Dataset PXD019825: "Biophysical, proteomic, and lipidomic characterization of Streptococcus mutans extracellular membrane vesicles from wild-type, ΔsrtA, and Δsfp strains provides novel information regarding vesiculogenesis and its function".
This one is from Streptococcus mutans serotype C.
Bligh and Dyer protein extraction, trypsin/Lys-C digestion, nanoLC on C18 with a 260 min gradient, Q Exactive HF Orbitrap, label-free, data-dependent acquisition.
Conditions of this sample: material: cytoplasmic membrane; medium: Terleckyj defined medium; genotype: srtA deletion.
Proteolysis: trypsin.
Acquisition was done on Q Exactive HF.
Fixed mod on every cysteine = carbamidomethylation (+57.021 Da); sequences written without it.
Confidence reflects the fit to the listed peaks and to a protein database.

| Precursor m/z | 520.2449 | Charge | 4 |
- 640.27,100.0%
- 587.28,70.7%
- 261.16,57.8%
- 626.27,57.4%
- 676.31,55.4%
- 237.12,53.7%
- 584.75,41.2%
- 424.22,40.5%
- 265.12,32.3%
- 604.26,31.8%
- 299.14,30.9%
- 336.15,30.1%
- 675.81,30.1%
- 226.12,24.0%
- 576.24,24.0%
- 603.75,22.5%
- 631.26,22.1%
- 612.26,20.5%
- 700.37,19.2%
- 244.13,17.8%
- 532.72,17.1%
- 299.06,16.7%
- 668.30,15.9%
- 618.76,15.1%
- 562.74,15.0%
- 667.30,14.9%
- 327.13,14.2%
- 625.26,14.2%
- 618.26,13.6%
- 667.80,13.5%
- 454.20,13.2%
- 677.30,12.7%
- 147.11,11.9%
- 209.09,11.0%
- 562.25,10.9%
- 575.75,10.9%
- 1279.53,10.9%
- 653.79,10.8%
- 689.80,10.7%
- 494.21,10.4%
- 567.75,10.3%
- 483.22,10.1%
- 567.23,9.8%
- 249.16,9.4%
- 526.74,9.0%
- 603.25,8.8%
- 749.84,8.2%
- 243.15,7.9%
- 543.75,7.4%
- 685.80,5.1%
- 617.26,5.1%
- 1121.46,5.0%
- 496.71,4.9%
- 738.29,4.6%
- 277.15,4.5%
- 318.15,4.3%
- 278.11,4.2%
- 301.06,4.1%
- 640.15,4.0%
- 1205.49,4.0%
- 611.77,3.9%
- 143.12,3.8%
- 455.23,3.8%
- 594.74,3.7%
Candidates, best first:
1. TYAFPFGIESQVLYYNK with a calcium ion in place of two protons (+37.947 Da) (unlocalised) - probable
Protein's organism: Streptococcus mutans
Neutral mass: 2076.950 Da
Labelled peaks:
y1 147.11
a2 237.12
y2-H2O 243.15
y2-NH3 244.13
y2 261.16
b2 265.12
b3-H2O 318.15
b3 336.15
y3 424.22
a4 455.23
b4 483.22
y4 587.28
y11-H2O 2+ 667.30
y11-NH3 2+ 667.80
y11-NH3 2+ iso1 668.30
y11 2+ 676.31
y5 700.37
y12 2+ 749.84
b11 1279.53